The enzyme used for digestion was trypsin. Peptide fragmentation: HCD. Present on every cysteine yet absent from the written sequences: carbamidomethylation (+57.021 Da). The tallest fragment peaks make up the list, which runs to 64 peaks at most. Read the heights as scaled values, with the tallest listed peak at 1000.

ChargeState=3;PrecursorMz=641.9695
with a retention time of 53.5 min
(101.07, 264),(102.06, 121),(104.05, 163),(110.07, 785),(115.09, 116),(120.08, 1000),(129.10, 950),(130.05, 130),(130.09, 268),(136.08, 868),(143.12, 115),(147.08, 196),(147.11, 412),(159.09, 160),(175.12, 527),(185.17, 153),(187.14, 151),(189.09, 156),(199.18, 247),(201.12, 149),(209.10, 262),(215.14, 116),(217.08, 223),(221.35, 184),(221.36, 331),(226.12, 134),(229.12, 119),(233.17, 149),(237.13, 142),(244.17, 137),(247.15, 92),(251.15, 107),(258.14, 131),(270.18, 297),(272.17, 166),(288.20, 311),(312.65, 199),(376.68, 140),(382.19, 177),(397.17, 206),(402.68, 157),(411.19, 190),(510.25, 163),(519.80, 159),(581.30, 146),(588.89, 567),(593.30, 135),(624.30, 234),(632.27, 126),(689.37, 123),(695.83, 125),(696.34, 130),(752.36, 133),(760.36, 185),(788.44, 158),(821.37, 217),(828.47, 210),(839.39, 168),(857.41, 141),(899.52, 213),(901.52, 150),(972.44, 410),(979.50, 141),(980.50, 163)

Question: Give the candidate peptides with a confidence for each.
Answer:
1) HVCLNQSIDTYTMVDK (prob. 0.99)

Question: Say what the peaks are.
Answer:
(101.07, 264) Q immonium,(102.06, 121) unassigned,(104.05, 163) M immonium,(110.07, 785) H immonium,(115.09, 116) unassigned,(120.08, 1000) unassigned,(129.10, 950) y1-H2O,(130.05, 130) unassigned,(130.09, 268) y1-NH3,(136.08, 868) Y immonium,(143.12, 115) unassigned,(147.08, 196) unassigned,(147.11, 412) y1,(159.09, 160) unassigned,(175.12, 527) unassigned,(185.17, 153) unassigned,(187.14, 151) unassigned,(189.09, 156) unassigned,(199.18, 247) unassigned,(201.12, 149) unassigned,(209.10, 262) unassigned,(215.14, 116) unassigned,(217.08, 223) unassigned,(221.35, 184) unassigned,(221.36, 331) unassigned,(226.12, 134) unassigned,(229.12, 119) unassigned,(233.17, 149) unassigned,(237.13, 142) b2,(244.17, 137) unassigned,(247.15, 92) unassigned,(251.15, 107) unassigned,(258.14, 131) unassigned,(270.18, 297) unassigned,(272.17, 166) unassigned,(288.20, 311) unassigned,(312.65, 199) b5²⁺,(376.68, 140) b6²⁺,(382.19, 177) unassigned,(397.17, 206) b3,(402.68, 157) unassigned,(411.19, 190) b7-H2O²⁺,(510.25, 163) b4,(519.80, 159) unassigned,(581.30, 146) unassigned,(588.89, 567) unassigned,(593.30, 135) y5,(624.30, 234) b5,(632.27, 126) unassigned,(689.37, 123) unassigned,(695.83, 125) unassigned,(696.34, 130) unassigned,(752.36, 133) b6,(760.36, 185) unassigned,(788.44, 158) unassigned,(821.37, 217) b7-H2O,(828.47, 210) unassigned,(839.39, 168) b7,(857.41, 141) y7,(899.52, 213) unassigned,(901.52, 150) unassigned,(972.44, 410) y8,(979.50, 141) unassigned,(980.50, 163) unassigned

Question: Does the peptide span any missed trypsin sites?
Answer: None.

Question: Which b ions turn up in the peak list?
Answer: b2, b3, b4, b5, b6 and b7.

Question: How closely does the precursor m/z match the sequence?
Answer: The computed m/z is 641.9695; the error is therefore 0.0 ppm.

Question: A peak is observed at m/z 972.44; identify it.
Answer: The peak at m/z 972.44 belongs to y8, i.e. the last 8 residues (DTYTMVDK), charge 1+.